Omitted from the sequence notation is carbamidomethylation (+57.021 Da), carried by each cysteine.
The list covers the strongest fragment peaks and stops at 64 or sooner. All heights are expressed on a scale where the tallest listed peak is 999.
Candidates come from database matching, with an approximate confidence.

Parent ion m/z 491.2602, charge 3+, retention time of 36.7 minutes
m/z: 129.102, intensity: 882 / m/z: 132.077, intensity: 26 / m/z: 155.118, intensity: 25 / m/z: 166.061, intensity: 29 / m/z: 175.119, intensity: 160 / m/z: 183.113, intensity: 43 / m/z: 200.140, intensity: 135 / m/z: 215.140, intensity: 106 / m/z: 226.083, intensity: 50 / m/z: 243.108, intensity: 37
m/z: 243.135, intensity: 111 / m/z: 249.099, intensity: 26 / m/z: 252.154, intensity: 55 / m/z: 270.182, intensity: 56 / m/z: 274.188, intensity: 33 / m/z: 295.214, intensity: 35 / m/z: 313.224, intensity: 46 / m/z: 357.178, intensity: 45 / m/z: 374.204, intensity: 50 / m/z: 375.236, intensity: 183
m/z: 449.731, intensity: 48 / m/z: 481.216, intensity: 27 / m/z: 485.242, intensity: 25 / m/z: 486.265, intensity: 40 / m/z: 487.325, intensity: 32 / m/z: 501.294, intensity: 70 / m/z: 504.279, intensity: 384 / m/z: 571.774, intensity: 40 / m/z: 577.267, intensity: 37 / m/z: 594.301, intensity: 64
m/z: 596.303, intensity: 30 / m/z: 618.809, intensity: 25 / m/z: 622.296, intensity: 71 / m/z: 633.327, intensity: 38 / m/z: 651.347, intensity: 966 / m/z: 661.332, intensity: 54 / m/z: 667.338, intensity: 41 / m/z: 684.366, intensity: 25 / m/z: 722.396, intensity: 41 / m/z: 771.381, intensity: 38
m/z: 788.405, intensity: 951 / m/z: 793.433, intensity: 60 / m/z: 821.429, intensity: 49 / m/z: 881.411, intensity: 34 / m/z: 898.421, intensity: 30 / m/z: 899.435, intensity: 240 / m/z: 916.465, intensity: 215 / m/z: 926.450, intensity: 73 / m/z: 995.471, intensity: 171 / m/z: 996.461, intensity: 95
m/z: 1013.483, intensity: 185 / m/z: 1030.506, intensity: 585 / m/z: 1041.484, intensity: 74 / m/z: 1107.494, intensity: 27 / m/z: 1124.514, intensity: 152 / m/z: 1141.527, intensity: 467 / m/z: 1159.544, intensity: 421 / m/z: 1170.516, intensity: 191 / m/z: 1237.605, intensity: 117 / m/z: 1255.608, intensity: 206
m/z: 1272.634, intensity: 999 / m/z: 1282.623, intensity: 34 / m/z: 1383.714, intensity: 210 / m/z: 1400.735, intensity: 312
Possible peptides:
- AKLENQHFETVR - firm, 99%
Modified residues: none | Molecular formula: C64H102N20O20 | Theoretical neutral mass: 1470.7579 Da | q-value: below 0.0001 | From protein: Tektin (g.24846, A0A1B6GLH9) | Residues: 285-296 | Neutral mass: 1470.759 Da | Residues the ladder does not order: none
Ions assigned:
m/z: 129.102, intensity: 882, label: none / m/z: 132.077, intensity: 26, label: none / m/z: 155.118, intensity: 25, label: none / m/z: 166.061, intensity: 29, label: none / m/z: 175.119, intensity: 160, label: y1 / m/z: 183.113, intensity: 43, label: b2-NH3 / m/z: 200.140, intensity: 135, label: b2 / m/z: 215.140, intensity: 106, label: internal LE-CO / m/z: 226.083, intensity: 50, label: none / m/z: 243.108, intensity: 37, label: internal NQ
m/z: 243.135, intensity: 111, label: internal LE / m/z: 249.099, intensity: 26, label: none / m/z: 252.154, intensity: 55, label: none / m/z: 270.182, intensity: 56, label: none / m/z: 274.188, intensity: 33, label: y2 / m/z: 295.214, intensity: 35, label: b3-H2O / m/z: 313.224, intensity: 46, label: b3 / m/z: 357.178, intensity: 45, label: internal LEN / m/z: 374.204, intensity: 50, label: none / m/z: 375.236, intensity: 183, label: y3
m/z: 449.731, intensity: 48, label: y7-H2O²⁺ / m/z: 481.216, intensity: 27, label: none / m/z: 485.242, intensity: 25, label: none / m/z: 486.265, intensity: 40, label: y4-H2O / m/z: 487.325, intensity: 32, label: none / m/z: 501.294, intensity: 70, label: none / m/z: 504.279, intensity: 384, label: y4 / m/z: 571.774, intensity: 40, label: none / m/z: 577.267, intensity: 37, label: none / m/z: 594.301, intensity: 64, label: none
m/z: 596.303, intensity: 30, label: none / m/z: 618.809, intensity: 25, label: none / m/z: 622.296, intensity: 71, label: none / m/z: 633.327, intensity: 38, label: none / m/z: 651.347, intensity: 966, label: y5 / m/z: 661.332, intensity: 54, label: none / m/z: 667.338, intensity: 41, label: b6-NH3 / m/z: 684.366, intensity: 25, label: b6 / m/z: 722.396, intensity: 41, label: none / m/z: 771.381, intensity: 38, label: y6-NH3
m/z: 788.405, intensity: 951, label: y6 / m/z: 793.433, intensity: 60, label: a7 / m/z: 821.429, intensity: 49, label: b7 / m/z: 881.411, intensity: 34, label: none / m/z: 898.421, intensity: 30, label: none / m/z: 899.435, intensity: 240, label: y7-NH3 / m/z: 916.465, intensity: 215, label: y7 / m/z: 926.450, intensity: 73, label: none / m/z: 995.471, intensity: 171, label: none / m/z: 996.461, intensity: 95, label: none
m/z: 1013.483, intensity: 185, label: y8-NH3 / m/z: 1030.506, intensity: 585, label: y8 / m/z: 1041.484, intensity: 74, label: none / m/z: 1107.494, intensity: 27, label: none / m/z: 1124.514, intensity: 152, label: none / m/z: 1141.527, intensity: 467, label: none / m/z: 1159.544, intensity: 421, label: y9 / m/z: 1170.516, intensity: 191, label: none / m/z: 1237.605, intensity: 117, label: none / m/z: 1255.608, intensity: 206, label: y10-NH3
m/z: 1272.634, intensity: 999, label: y10 / m/z: 1282.623, intensity: 34, label: none / m/z: 1383.714, intensity: 210, label: y11-NH3 / m/z: 1400.735, intensity: 312, label: y11

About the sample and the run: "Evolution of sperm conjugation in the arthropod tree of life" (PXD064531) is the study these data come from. Recorded for this sample: organism: Cuerna striata; material: spermatostyles (pooled from several males); extract: SDS-PAGE gel slice, in-gel tryptic digest; fraction: gel slice 3. Protein cleavage by trypsin. MS instrument: Orbitrap Fusion Lumos.